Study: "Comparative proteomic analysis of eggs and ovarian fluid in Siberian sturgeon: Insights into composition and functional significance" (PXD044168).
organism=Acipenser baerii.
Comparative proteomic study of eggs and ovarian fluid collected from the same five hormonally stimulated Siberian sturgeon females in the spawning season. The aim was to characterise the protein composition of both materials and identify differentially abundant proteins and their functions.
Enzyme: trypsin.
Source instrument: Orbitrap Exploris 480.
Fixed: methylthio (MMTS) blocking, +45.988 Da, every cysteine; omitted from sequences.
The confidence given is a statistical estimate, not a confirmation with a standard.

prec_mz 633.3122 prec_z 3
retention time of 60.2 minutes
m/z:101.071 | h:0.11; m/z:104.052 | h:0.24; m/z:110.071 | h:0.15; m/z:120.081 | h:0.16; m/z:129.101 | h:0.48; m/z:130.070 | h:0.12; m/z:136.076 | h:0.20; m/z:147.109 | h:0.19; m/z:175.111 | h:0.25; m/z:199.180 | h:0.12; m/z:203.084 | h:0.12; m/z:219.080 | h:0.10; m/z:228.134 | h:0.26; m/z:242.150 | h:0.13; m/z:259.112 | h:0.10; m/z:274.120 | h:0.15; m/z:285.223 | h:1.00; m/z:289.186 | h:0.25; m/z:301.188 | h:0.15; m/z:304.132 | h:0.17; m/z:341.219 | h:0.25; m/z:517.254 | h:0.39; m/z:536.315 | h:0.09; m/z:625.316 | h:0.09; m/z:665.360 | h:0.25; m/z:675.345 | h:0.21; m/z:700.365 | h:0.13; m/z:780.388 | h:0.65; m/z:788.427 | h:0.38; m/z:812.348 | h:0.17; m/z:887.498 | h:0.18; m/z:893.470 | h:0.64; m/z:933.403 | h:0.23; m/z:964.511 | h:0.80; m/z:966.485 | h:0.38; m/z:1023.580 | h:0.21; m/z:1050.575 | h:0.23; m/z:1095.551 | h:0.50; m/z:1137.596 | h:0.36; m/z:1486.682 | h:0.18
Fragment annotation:
675.345 → y5
788.427 → y6
887.498 → y7
1050.575 → y8
1137.596 → y9
1486.682 → y12
242.150 → b3
129.101 → y1-18
101.071 → imm Q
136.076 → imm Y
Best candidate: GIAGICEASYVIQEDRK
Est. probability: 90%
Chemical formula: C80H132N22O27S2
Calculated monoisotopic mass: 1896.9074 Da
Share of listed intensity explained: 23%
Backbone bonds with an ion: 7 of 16
Precursor neutral mass: 1896.915 Da
Order not fixed by the main ion series: G1-A3, G4-I5, C6-A8, Q13-K17